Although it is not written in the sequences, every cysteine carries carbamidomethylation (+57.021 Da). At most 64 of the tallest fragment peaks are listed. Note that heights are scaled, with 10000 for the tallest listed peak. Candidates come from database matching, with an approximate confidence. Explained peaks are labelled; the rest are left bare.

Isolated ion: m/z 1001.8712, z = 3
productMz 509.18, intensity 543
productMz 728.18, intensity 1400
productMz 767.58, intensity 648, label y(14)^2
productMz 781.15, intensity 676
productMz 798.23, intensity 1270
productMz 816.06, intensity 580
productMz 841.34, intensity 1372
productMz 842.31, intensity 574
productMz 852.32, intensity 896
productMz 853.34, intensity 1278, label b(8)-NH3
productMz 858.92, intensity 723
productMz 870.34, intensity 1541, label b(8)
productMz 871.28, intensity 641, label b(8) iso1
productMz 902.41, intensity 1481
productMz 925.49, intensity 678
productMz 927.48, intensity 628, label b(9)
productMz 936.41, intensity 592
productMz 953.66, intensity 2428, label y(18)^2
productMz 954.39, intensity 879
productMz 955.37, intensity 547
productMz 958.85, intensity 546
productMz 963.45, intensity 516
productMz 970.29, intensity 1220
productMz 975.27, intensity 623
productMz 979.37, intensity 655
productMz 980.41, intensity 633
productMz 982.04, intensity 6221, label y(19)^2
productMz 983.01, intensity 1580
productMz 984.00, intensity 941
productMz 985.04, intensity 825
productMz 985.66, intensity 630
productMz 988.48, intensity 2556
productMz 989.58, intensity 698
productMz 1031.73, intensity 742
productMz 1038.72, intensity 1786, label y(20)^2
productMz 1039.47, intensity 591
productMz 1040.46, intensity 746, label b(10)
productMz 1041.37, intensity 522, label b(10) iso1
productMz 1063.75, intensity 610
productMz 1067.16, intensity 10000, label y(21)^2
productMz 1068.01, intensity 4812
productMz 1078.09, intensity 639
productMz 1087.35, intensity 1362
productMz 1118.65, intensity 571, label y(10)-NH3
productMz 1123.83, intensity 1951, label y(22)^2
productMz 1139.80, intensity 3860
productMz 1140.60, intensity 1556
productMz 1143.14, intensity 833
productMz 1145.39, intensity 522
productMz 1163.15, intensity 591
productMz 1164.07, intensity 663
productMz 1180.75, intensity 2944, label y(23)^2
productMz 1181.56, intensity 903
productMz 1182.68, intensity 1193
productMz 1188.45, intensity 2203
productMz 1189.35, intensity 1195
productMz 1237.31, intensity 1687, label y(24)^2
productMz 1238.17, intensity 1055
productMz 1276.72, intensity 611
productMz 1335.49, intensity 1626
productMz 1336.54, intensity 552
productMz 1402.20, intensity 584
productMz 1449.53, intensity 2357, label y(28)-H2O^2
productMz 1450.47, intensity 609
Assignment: SITDIINIGIGGSDLGPLMVTEALKPYSK selected as M+1
Estimated confidence: moderate
Runners-up: SITDIIN[Deamidated]IGIGGSDLGPLMVTEALKPYSK (very weak)
A deamidated peptide is hard to tell from a heavier isotope of the unmodified one.
Observed mass: 3002.592 Da (M+1 peak)

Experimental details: The digestion used trypsin. Dissociation method: CID. Fragment m/z values are accurate only to about 0.5.